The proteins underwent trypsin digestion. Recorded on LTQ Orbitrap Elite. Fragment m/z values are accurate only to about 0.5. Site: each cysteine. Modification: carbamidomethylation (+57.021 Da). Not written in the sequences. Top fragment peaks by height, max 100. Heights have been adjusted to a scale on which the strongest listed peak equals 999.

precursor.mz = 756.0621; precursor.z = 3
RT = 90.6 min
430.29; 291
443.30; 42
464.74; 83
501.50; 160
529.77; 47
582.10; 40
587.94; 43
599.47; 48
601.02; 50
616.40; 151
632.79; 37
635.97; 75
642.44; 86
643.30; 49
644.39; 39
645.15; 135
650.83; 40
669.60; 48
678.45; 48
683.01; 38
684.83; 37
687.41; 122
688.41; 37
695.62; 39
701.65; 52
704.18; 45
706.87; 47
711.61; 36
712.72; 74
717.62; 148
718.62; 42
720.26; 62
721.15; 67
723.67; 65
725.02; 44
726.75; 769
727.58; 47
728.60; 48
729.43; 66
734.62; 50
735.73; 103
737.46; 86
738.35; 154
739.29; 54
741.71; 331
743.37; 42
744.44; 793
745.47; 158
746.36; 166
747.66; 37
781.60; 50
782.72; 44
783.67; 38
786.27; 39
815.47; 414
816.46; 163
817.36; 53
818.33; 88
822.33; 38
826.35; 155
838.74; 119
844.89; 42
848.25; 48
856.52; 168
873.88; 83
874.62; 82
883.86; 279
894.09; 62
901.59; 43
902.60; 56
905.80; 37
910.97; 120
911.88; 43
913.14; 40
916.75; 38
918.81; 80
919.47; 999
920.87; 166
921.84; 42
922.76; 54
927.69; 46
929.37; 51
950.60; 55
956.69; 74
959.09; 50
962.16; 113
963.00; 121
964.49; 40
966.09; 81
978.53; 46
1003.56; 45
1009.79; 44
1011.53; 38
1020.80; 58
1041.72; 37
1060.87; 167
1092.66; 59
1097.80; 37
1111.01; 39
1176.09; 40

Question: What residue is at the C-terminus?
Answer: K, that is, lysine.

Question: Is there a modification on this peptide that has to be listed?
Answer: No, none to report.

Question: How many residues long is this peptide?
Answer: Peptide length = 22 residues.

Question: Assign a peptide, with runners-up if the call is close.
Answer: SSLKLLSNLFANYAGADAPADK [0.99]

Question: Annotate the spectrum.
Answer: 430.29: y(4), 616.40: y(6), 687.41: y(7), 744.44: y(8), 815.47: y(9), 978.53: y(10), 1092.66: y(11), 642.44: b(6), 729.43: b(7), 956.69: b(9), 645.15: b(12)^2, 726.75: b(13)^2, 826.35: b(16)^2, 883.86: b(17)^2, 919.47: b(18)^2, 1060.87: b(21)^2, 717.62: b(13)-H2O^2, 874.62: b(17)-H2O^2, 501.50: y(5) or a(5), 688.41: y(7)+i, 745.47: y(8)+i, 816.46: y(9)+i

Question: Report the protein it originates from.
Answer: Myosin-7 (Myh7, Q91Z83), residues 612 to 633.

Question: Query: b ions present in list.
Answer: b6, b7, b9, b12, b13, b16, b17, b18 and b21.